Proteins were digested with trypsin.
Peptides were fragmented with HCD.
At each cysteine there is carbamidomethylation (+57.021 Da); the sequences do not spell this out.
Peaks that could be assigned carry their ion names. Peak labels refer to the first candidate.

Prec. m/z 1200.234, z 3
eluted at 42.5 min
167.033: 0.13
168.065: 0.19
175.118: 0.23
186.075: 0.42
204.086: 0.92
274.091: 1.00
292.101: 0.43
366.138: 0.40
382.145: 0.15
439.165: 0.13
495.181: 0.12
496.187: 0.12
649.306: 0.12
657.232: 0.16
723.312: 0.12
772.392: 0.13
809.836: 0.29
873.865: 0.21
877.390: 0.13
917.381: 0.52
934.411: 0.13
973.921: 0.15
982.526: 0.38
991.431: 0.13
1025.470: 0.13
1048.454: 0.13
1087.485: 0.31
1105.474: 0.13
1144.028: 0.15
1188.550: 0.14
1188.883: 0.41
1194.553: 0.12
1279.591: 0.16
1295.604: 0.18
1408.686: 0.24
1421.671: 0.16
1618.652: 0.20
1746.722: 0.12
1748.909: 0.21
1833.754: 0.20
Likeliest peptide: unknown